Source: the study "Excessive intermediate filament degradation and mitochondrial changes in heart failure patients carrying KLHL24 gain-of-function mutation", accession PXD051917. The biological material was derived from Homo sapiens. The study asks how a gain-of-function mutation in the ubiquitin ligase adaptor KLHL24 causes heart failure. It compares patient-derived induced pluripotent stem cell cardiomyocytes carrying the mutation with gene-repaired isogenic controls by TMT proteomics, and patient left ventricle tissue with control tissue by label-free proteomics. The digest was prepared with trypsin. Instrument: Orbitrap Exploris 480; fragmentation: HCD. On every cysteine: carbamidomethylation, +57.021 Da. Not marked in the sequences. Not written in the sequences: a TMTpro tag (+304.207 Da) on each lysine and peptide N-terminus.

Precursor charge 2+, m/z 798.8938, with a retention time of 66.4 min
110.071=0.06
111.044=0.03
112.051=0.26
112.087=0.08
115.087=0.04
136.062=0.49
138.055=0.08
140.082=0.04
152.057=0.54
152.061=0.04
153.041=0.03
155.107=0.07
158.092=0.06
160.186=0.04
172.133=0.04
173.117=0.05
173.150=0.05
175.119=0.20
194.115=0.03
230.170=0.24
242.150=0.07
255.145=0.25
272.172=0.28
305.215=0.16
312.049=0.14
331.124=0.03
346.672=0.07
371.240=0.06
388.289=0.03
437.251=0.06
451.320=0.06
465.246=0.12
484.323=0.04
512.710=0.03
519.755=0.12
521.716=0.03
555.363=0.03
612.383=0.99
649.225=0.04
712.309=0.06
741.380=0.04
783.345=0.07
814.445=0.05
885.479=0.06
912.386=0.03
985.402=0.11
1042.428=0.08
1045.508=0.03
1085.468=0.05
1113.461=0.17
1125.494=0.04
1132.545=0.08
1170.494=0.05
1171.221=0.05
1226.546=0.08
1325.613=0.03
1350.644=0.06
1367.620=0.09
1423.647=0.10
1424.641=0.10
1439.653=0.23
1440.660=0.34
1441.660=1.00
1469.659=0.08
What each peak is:
  175.119 y1 +R
  272.172 y2 +P
  371.240 y3 +V
  484.323 y4 +L
  555.363 y5 +A
  612.383 y6 +G
  814.445 y8 +SD
  885.479 y9 +A
  1045.508 y10 +C
  1132.545 y11 +S
  465.246 b1 +C
  712.309 b3 +SC
  783.345 b4 +A
  985.402 b6 +SD
  1042.428 b7 +G
  1113.461 b8 +A
  1226.546 b9 +L
  1325.613 b10 +V
  158.092 y1-NH3
  255.145 y2-NH3
  437.251 a1
  1085.468 a8
  242.150 GAL internal
  331.124 ASDG internal
  112.087 Imm-R-NH3
  305.215 cleaved tag
Sequence: CSCASDGALVPR
Est. probability: 99%
Modified residues: only the fixed ones | Chemical formula: C58[13C]7H110N18[15N]2O22S2 | Theoretical neutral mass: 1595.7721 Da | Error: +0.6 ppm | Matched intensity: 40% | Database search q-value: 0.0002 | Measured neutral mass: 1595.773 Da | Order not fixed by the main ion series: S5-D6